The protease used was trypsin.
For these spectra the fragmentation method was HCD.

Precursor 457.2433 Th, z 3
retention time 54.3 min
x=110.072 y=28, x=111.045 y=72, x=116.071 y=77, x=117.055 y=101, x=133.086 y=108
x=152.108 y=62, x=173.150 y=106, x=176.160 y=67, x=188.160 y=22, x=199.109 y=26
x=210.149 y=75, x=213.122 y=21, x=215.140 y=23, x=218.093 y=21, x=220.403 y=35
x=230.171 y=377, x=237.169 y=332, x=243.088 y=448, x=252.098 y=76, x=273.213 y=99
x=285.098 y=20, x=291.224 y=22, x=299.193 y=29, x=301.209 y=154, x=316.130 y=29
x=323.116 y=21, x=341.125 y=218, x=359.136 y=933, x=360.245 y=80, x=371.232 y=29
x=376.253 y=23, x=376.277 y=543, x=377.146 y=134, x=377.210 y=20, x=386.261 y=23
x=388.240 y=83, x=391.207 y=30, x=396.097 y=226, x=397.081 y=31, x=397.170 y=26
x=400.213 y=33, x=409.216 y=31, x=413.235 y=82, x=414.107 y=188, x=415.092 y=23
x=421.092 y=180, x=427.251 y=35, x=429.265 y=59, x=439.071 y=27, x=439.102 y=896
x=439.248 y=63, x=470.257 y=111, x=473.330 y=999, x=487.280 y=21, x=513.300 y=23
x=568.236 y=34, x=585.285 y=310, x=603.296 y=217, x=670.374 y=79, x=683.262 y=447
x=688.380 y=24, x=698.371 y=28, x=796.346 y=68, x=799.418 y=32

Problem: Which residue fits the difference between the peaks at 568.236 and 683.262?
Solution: The two peaks differ by 115.026; this matches aspartate (D), residue mass 115.027.

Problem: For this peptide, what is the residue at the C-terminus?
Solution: Lysine (K).

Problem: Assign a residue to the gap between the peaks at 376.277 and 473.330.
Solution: Here the gap is 97.053, a match for proline (P) with its residue mass of 97.053.

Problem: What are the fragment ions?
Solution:
473.330: y2
376.277: y1
683.262: b4
230.171: whole tag
237.169: y2++
585.285: b4-H3PO4
470.257: b3-H3PO4
413.235: b2-H3PO4
796.346: b5
568.236: b3
799.418: b6-H3PO4
698.371: b5-H3PO4
397.170: b1
487.280: y7++

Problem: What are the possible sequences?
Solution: [TMT6plex]-S[Phospho]NGDLTPK[TMT6plex] (confident)

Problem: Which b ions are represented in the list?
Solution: b1, b3, b4 and b5.

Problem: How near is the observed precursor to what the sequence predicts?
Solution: The calculated m/z is 457.2425, so the error is +1.8 ppm.

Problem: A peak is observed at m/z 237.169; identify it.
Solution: m/z 237.169 = y2++; the last 2 residues (PK), charge 2+.